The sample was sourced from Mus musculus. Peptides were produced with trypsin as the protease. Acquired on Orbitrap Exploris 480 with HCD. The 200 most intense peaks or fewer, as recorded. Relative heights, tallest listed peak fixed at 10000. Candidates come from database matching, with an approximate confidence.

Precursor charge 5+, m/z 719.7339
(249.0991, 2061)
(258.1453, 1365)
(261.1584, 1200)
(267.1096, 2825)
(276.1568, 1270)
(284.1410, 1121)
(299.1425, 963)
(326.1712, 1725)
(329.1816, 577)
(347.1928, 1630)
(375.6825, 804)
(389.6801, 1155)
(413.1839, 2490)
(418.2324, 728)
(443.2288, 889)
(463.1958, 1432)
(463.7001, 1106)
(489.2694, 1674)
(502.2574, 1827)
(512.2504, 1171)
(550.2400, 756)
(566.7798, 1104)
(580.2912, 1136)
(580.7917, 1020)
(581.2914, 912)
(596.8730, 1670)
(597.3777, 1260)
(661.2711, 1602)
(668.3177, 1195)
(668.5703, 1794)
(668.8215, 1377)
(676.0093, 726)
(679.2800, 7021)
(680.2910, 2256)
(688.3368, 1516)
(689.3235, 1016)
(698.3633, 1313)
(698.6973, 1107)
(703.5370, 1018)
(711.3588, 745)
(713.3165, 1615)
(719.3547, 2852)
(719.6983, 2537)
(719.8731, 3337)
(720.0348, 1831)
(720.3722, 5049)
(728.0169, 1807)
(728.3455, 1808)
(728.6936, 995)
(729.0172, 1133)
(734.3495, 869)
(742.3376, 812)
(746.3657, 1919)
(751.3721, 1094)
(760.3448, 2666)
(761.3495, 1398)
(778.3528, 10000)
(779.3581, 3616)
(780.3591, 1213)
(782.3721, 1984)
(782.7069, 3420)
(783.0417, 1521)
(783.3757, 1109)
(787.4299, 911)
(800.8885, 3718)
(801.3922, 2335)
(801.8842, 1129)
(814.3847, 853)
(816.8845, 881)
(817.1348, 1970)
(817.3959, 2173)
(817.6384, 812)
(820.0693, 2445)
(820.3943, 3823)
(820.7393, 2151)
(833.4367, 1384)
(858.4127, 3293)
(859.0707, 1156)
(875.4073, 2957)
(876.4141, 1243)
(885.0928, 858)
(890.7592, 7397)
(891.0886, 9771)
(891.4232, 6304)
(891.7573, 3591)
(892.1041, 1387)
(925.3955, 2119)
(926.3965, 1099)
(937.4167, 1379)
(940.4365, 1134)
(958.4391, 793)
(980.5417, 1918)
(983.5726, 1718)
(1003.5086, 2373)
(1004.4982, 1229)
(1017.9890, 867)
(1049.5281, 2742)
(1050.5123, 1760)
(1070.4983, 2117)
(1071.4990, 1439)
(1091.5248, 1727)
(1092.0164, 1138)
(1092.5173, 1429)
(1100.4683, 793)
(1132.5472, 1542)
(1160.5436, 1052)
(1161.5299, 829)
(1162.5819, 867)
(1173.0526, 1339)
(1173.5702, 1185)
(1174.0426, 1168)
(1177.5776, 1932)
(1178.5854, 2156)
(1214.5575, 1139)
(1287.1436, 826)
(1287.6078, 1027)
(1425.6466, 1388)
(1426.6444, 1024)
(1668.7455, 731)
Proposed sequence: EHPWEVM[Oxidation]PDLYFYRDPEEIEKEEQAAAEK
How sure: 0.99
Mods: oxidation on M7
Calculated mass: 3593.6297 Da
Precursor error: +1.0 ppm
Explained intensity: 56%
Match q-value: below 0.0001
Source protein: Small ribosomal subunit protein uS2 (Rpsa, P14206)
Position in protein: 192-220
Taxon: Mus musculus
Observed mass: 3593.633 Da
Residues the ladder does not order: E1-H2, P3-W4, P8-D9, Y13-R14, P16-I19, E23-Q24, E28-K29
Interpreted peaks: 249.0991 -> b2-H2O, 258.1453 -> y2-H2O, 267.1096 -> b2, 276.1568 -> y2, 284.1410 -> internal-PW, 326.1712 -> internal-PDL, 329.1816 -> y3-H2O, 347.1928 -> y3, 389.6801 -> b6(2+), 413.1839 -> internal-PWE, 418.2324 -> y4, 463.1958 -> b7(2+), 463.7001 -> b7(2+) M+1, 489.2694 -> y5, 502.2574 -> y9(2+), 512.2504 -> internal-PWEV, 550.2400 -> b4, 566.7798 -> y10(2+), 661.2711 -> b5-H2O, 679.2800 -> b5, 728.0169 -> y18(3+), 728.3455 -> y18(3+) M+1, 746.3657 -> y7, 760.3448 -> b6-H2O, 761.3495 -> b6-H2O M+1, 778.3528 -> b6, 779.3581 -> b6 M+1, 780.3591 -> b6 M+2, 782.3721 -> y19(3+), 782.7069 -> y19(3+) M+1, 783.0417 -> y19(3+) M+2, 783.3757 -> y19(3+) M+3, 800.8885 -> y14(2+), 801.3922 -> y14(2+) M+1, 820.0693 -> y20(3+), 858.4127 -> y15(2+), 875.4073 -> y8, 876.4141 -> y8 M+1, 890.7592 -> y22(3+), 891.0886 -> y22(3+) M+1, 891.4232 -> y22(3+) M+2, 891.7573 -> y22(3+) M+3, 925.3955 -> b7, 926.3965 -> b7 M+1, 940.4365 -> b14(2+), 958.4391 -> b8-CH4SO, 1003.5086 -> y9, 1017.9890 -> y17(2+), 1091.5248 -> y18(2+), 1132.5472 -> y10, 1173.0526 -> y19(2+)